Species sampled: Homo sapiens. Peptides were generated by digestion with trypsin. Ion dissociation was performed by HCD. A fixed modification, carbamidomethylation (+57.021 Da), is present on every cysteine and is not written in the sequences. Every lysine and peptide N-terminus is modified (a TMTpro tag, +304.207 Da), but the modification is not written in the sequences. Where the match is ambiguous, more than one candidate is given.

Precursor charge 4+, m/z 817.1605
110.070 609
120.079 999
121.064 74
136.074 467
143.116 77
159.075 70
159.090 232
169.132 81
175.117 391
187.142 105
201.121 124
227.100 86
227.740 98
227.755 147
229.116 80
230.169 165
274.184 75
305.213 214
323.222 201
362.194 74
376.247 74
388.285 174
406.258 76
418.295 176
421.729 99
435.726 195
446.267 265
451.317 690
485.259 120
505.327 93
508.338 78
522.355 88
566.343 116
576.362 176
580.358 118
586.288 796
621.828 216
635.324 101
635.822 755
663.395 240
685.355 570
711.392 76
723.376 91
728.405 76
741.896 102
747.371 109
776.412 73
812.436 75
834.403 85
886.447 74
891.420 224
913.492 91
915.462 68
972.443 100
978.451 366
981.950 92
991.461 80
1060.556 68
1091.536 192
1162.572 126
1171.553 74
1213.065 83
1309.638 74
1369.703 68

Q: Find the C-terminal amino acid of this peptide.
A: Arginine [R].

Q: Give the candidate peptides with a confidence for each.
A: GHSHFVSDVVISSDGQFALSGSWDGTLR (very high, 99%)

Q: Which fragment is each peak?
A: 175.117 is y1; 446.267 is y4; 747.371 is y6; 834.403 is y7; 891.420 is y8; 978.451 is y9; 1091.536 is y10; 1162.572 is y11; 1309.638 is y12; 723.376 is b4; 362.194 is b4^2; 435.726 is b5^2; 485.259 is b6^2; 586.288 is b8^2; 635.822 is b9^2; 1369.703 is b10; 685.355 is b10^2; 741.896 is b11^2; 886.447 is b14^2; 776.412 is b12-H2O^2; 159.075 is internal-GT; 201.121 is internal-IS; 110.070 is immonium H; 120.079 is immonium F; 159.090 is immonium W; 305.213 is tag ion

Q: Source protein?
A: Small ribosomal subunit protein RACK1 (RACK1, P63244), residues 61 to 88.

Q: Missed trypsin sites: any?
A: Zero.

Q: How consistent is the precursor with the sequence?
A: From the calculated m/z, 817.1604, an error of +0.1 ppm follows.

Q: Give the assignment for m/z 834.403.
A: m/z 834.403 is identified as y7, representing the last 7 residues (SWDGTLR), charge 1+.